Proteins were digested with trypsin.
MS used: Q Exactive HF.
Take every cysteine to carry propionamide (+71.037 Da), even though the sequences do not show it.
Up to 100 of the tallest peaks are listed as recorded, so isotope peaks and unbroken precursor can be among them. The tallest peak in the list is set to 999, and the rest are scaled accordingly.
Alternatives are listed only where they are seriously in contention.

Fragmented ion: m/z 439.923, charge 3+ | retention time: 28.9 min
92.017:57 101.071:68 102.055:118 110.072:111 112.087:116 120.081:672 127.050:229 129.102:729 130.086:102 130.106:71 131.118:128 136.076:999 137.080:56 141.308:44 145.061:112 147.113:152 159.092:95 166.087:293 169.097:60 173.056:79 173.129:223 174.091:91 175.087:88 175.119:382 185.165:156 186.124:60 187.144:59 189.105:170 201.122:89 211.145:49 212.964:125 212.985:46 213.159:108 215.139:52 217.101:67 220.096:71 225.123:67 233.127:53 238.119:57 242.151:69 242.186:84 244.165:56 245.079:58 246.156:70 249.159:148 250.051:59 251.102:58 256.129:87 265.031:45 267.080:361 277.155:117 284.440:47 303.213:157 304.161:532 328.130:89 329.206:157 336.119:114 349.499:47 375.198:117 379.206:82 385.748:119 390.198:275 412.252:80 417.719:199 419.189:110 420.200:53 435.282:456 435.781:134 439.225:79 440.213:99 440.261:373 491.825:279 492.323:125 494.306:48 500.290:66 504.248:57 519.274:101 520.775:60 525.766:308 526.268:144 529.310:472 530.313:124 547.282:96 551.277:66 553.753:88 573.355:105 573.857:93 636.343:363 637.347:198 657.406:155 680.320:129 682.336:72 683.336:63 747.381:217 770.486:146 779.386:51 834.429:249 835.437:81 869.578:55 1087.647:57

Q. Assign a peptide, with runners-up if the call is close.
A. GDYLVLKPEKR - confident

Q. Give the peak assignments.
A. immonium E 102.06, immonium R-NH3 112.09, immonium Y 136.08, immonium Y iso1 137.08, a2 145.06, b2 173.06, y1 175.12, y2 303.21, y5++ 329.21, b3 336.12, y6++ 385.75, y7++ 435.28, y7++ iso1 435.78, y8++ 491.83, y8++ iso1 492.32, y4 529.31, y4 iso1 530.31, y9++ 573.36, y9++ iso1 573.86, y5 657.41, y6 770.49

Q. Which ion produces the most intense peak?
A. mz=136.076; ion=immonium Y; description=the immonium ion of tyrosine

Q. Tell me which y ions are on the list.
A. y1, y2, y4, y5, y6, y7, y8 and y9.

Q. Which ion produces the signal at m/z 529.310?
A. The annotation at m/z 529.310 is y4, which stands for the last 4 residues (PEKR), charge 1+.

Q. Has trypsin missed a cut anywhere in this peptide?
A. 1, after K10.